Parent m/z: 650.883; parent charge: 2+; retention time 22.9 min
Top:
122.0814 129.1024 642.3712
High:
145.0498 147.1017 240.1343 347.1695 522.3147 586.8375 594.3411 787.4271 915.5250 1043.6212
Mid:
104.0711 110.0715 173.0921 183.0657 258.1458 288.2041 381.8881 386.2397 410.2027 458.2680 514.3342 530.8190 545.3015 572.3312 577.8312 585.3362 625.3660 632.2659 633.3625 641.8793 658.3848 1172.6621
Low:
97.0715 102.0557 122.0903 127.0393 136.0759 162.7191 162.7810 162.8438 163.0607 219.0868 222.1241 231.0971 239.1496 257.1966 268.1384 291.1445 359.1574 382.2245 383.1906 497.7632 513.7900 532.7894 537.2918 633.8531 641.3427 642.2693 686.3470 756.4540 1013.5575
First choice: KEKKELQERL
Assignment confidence: 99%
Modifications: none
Molecular formula: C56H101N17O18
Explained intensity: 48%
Cleavages seen: 8 of 9
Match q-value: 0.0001
From protein: Eukaryotic translation initiation factor 3 subunit A (EIF3A, Q14152)
Location: 679-688
Taxon: Homo sapiens
Precursor neutral mass: 1299.751 Da
Assigned peaks: 102.0557 E immonium, 240.1343 b2-18, 257.1966 internal KK, 258.1458 b2, 288.2041 y2, 386.2397 b3, 458.2680 y7^2, 514.3342 b4, 522.3147 y8^2, 545.3015 y4, 577.8312 y9-18^2, 585.3362 b9^2, 586.8375 y9^2, 625.3660 b5-18, 641.8793 prec-18^2, 642.3712 prec-17^2, 658.3848 y5, 756.4540 b6, 787.4271 y6, 915.5250 y7, 1013.5575 b8, 1043.6212 y8, 1172.6621 y9

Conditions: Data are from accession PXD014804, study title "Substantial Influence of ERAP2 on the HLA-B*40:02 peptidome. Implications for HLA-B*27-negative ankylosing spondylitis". Origin (species): Homo sapiens. Sample conditions: strain: HMy2.C1R transfected with HLA-B*40:02; material: B lymphoblastoid cells; extract: HLA class I-bound peptides (W6/32 immunoaffinity, acid elution). Proteolytic digestion was not part of the sample preparation. Fragment spectra were generated by HCD and measured on Q Exactive.